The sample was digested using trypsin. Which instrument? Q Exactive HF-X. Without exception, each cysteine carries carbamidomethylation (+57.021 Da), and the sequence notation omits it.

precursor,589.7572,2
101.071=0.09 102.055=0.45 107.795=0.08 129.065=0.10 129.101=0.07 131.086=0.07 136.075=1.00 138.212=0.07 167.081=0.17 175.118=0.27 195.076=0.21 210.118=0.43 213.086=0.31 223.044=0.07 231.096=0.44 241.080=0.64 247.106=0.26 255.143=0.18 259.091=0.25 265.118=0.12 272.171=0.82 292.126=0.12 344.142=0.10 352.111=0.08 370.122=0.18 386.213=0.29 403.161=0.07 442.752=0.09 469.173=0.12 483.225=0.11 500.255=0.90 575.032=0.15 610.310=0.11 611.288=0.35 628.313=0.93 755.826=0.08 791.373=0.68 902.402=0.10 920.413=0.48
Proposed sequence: EEEYQNNPR (99%)
Chemical formula: C48H71N15O20 | Calculated mass: 1177.5000 Da | Matched intensity: 75% | Cleavages seen: 7 of 8 | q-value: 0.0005 | Precursor neutral mass: 1177.500 Da | Residues whose order the peaks leave open: none
Fragment matches:
mz,ion
101.071,Q immonium
102.055,a1
136.075,Y immonium
175.118,y1
231.096,a2
241.080,b2-18
255.143,y2-17
259.091,b2
272.171,y2
292.126,internal YQ
370.122,b3-18
386.213,y3
483.225,y4-17
500.255,y4
611.288,y5-17
628.313,y5
791.373,y6
902.402,y7-18
920.413,y7